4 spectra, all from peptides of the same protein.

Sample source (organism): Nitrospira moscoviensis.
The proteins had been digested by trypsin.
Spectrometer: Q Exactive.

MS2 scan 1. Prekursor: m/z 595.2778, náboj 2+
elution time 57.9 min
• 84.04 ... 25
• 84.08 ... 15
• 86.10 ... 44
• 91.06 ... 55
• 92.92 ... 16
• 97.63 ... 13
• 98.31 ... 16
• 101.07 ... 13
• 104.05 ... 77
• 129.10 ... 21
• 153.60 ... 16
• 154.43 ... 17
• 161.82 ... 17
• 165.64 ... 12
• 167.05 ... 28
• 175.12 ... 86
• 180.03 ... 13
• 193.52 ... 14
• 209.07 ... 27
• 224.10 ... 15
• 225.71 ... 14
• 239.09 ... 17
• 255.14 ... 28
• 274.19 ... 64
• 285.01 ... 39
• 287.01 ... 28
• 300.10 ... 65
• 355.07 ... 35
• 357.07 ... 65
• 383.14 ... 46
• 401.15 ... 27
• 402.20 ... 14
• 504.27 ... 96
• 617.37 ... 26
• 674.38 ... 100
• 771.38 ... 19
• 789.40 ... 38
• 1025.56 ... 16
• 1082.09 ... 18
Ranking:
  [Gln->pyro-Glu]-QGMTDGLTEVR - 0.99
Marked peaks: a1 = 84.04, immonium L/I = 86.10, immonium Q = 101.07, immonium M = 104.05, y1 = 175.12, y2 = 274.19, b3 = 300.10, b4-H2O = 383.14, b4 = 401.15, y4 = 504.27, y6 = 674.38, y7 = 789.40

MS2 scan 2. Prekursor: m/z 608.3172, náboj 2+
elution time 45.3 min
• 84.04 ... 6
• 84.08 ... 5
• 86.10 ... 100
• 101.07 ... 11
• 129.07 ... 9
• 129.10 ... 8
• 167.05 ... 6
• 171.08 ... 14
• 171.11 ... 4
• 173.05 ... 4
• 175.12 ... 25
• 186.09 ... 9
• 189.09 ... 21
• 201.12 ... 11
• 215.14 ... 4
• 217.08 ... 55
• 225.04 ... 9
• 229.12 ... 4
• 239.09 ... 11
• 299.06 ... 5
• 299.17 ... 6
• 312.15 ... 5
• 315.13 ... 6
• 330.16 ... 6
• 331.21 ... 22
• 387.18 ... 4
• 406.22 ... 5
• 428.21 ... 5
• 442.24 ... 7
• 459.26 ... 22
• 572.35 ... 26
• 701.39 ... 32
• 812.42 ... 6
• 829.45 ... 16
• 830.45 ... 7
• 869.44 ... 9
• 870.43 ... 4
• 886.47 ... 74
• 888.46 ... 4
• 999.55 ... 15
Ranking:
  TDLGQEIQGVR - 0.99
Marked peaks: immonium E-H2O = 84.04, immonium L/I = 86.10, immonium Q = 101.07, int(LG) = 171.11, y1 = 175.12, int(GQ) = 186.09, a2 = 189.09, int(DL-CO) = 201.12, b2 = 217.08, int(DL) = 229.12, int(LGQ) = 299.17, b3-H2O = 312.15, int(GQE) = 315.13, b3 = 330.16, y3 = 331.21, b4 = 387.18, y7-H2O(2+) = 406.22, int(LGQE) = 428.21, y4-NH3 = 442.24, y4 = 459.26, y5 = 572.35, y6 = 701.39, y7-NH3 = 812.42, y7 = 829.45, y8-NH3 = 869.44, y8 = 886.47, y9 = 999.55

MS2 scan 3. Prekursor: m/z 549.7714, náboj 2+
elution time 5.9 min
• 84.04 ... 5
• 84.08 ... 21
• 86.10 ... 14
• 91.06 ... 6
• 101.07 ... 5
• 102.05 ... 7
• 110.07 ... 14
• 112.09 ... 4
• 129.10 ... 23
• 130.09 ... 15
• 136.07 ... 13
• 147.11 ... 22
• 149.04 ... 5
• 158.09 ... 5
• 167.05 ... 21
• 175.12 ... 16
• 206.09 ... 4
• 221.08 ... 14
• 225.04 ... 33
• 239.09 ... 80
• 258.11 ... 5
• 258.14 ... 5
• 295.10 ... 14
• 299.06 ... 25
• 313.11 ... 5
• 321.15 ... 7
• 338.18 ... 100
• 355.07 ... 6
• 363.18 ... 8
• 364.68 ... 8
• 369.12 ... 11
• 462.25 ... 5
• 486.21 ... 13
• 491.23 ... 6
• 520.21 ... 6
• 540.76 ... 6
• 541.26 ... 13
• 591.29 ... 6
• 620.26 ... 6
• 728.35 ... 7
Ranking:
  QEIHEVSEK - 0.99
Marked peaks: immonium E-H2O = 84.04, immonium K-NH3 = 84.08, immonium L/I = 86.10, a1 = 101.07, immonium E = 102.05, immonium H = 110.07, y1-H2O = 129.10, y1-NH3 = 130.09, y1 = 147.11, b2 = 258.11, y2-H2O = 258.14, y3 = 363.18, y6(2+) = 364.68, y4 = 462.25, b4-NH3 = 491.23, p-H2O(2+) = 540.76, p-NH3(2+) = 541.26, y5 = 591.29, b5-NH3 = 620.26, y6 = 728.35

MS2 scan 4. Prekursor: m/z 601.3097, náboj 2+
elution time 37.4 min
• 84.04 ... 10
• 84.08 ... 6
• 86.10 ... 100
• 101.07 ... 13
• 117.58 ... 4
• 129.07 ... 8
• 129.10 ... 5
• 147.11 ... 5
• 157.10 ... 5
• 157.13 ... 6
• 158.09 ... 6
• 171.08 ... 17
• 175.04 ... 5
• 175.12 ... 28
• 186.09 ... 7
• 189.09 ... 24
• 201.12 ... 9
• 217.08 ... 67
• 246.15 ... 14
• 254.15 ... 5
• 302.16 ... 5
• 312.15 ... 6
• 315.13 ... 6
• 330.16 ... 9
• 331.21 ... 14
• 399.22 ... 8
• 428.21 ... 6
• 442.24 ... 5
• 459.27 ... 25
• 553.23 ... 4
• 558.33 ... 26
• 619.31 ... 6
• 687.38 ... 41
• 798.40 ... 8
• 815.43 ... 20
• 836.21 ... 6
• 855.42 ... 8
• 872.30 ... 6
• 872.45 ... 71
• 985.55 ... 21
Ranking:
  TDLGQEVQGVR - 0.99
Marked peaks: immonium E-H2O = 84.04, immonium L/I = 86.10, immonium Q = 101.07, int(GV-CO) = 129.10, int(GV) = 157.10, y1-NH3 = 158.09, y1 = 175.12, int(GQ) = 186.09, a2 = 189.09, b2 = 217.08, a3 = 302.16, b3-H2O = 312.15, int(GQE) = 315.13, b3 = 330.16, y3 = 331.21, y7-H2O(2+) = 399.22, y8-NH3(2+) = 428.21, y4-NH3 = 442.24, y4 = 459.27, y5 = 558.33, y6 = 687.38, y7-NH3 = 798.40, y7 = 815.43, y8-NH3 = 855.42, y8 = 872.45, y9 = 985.55

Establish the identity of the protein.
Uncharacterized protein (NITMOv2_4420, A0A0K2GIM0).

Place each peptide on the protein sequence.
QGMTDGLTEVR (44-54), TDLGQEIQGVR (84-94), TDLGQEVQGVR (106-116), QEIHEVSEK (212-220).

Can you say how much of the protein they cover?
17% (42 of 250 residues).